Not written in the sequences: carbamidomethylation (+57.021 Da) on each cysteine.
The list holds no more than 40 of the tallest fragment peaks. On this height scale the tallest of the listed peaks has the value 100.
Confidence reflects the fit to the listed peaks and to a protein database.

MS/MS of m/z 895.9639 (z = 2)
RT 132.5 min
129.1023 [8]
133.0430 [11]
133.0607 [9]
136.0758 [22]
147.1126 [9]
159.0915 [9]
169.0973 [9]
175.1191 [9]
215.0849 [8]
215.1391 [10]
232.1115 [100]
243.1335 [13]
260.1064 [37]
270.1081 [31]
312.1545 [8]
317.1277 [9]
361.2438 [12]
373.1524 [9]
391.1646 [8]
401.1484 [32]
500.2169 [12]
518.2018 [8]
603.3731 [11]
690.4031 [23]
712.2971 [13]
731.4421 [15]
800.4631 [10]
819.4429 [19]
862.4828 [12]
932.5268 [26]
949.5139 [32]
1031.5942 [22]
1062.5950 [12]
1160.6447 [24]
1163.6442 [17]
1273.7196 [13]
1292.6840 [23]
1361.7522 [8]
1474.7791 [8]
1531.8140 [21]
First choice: CVGNSLEVIESLETLK
Reliability: 0.99
Next best: -
Modifications: only the fixed ones
Elemental formula: C76H131N19O28S
Backbone bonds with an ion: 11 of 15
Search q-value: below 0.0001
Fragment matches: 232.11 a2+ | 260.11 b2+ | 932.53 y8+ | 1160.64 y10+ | 690.40 y6+ | 1031.59 y9+ | 1531.81 y14+ | 819.44 y7+ | 1273.72 y11+ | 243.13 int LE | 361.24 y3+ | 133.04 a1+ | 603.37 y5+ | 215.14 int TL | 147.11 y1+ | 317.13 b3+ | 129.10 y1-H2O+ | 518.20 b5+

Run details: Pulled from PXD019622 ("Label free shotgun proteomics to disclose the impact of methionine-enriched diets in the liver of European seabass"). Sample species: Dicentrarchus labrax. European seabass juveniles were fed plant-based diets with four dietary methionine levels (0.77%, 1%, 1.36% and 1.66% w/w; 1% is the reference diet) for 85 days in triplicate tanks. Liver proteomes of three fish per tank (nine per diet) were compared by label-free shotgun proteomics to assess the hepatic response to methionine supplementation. Sample conditions: material: liver; time: 85 days of feeding. Proteins were proteolysed with trypsin. The spectra were recorded on Q Exactive.